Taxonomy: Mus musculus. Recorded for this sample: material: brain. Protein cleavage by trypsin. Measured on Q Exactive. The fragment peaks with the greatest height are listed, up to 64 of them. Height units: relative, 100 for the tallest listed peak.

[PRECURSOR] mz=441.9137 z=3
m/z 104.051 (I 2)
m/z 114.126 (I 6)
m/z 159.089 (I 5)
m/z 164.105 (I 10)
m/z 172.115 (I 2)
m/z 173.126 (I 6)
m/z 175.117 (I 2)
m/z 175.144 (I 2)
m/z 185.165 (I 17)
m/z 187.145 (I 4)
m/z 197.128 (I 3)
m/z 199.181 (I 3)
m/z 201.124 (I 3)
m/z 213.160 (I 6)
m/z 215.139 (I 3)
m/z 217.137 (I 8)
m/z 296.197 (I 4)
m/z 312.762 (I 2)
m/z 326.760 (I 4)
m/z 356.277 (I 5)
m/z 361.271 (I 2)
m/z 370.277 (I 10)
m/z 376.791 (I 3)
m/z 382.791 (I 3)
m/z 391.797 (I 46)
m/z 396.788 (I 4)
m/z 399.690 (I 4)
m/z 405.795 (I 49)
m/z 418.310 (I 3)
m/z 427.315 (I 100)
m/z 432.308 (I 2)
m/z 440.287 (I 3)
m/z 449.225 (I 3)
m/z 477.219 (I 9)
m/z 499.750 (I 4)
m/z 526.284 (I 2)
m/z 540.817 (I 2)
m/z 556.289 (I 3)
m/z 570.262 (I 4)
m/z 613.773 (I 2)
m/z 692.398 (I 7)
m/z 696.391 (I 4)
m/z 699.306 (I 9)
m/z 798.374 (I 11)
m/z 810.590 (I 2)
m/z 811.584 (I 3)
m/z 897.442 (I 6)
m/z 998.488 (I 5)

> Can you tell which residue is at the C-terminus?
Arginine [R].

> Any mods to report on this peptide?
The answer is no.

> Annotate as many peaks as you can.
y1 175.117
a2 185.165
b2 213.160
y6++ 399.690
y7++ 449.225
y8++ 499.750
y9++ 556.289
y4 570.262
y5 699.306
y6 798.374
y7 897.442
y8 998.488

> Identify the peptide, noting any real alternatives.
IVITVVEEHER
Conf.: 0.99
Other possibilities: none found

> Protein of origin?
Plectin (Plec, Q9QXS1), residues 3102 to 3112.